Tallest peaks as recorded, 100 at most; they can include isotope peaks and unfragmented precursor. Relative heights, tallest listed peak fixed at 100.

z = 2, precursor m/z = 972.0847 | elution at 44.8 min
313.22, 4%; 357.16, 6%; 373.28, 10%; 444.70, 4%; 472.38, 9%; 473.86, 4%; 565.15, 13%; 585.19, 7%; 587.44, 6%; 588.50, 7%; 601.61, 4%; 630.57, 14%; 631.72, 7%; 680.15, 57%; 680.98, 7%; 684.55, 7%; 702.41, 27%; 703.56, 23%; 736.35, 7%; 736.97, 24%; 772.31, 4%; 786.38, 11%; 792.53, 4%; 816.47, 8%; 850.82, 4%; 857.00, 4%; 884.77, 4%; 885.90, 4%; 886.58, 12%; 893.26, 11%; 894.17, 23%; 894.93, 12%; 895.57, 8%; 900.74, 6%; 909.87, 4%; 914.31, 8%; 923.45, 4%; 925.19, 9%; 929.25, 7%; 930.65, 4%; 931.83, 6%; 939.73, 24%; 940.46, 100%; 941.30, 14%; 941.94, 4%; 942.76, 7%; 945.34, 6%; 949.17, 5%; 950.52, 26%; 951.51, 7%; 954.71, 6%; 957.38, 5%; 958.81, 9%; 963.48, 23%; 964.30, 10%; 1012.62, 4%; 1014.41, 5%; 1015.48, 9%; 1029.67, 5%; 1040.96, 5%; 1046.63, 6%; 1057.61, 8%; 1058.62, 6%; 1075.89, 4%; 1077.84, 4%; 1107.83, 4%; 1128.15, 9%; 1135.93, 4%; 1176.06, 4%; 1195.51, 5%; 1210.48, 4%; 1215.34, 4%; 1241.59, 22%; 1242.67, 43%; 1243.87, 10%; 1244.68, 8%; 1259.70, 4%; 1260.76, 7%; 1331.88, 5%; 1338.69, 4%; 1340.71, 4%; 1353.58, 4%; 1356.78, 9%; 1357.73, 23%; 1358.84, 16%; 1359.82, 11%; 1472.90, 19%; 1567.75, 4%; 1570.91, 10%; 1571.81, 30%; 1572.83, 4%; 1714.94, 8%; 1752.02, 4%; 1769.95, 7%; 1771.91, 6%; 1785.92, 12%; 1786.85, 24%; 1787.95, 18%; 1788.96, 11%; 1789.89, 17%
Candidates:
1. (+229.16)-K(+229.16)DNIQAMVIVPTR	99%
Mods: a TMT 6/10/11-plex tag on the N-terminus and a TMT 6/10/11-plex tag on K1
Formula: C80[13C]8H153N21[15N]2O23S
Explained intensity: 26%
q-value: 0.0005
Protein: Probable ATP-dependent RNA helicase DDX6 (Ddx6, P54823)
Position in protein: 162-174
Residues whose order the peaks leave open: I4-Q5, P11-R13
Fragment ions: y3+ = 373.28; y4+ = 472.38; b6++ = 565.15; y5+ = 585.19; b1+ = 587.44; b7++ = 630.57; b8++ = 680.15; b2+ = 702.41; b3+ = 816.47; y8+ = 886.58; a5+ = 1029.67; b5+ = 1057.61; b5+ isotope = 1058.62; y11+ = 1241.59; b7-NH3+ = 1242.67; b7+ = 1259.70; y12-H2O+ = 1338.69; b8-H2O+ = 1340.71; y12+ = 1356.78; b10+ = 1570.91; b12-NH3+ = 1752.02

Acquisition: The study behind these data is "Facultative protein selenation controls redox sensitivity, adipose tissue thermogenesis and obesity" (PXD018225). The sample derives from Mus musculus. Proteolysis was carried out with trypsin. Run on LTQ Orbitrap Velos, fragmented with CID. Fragment tolerance: 0.5 m/z.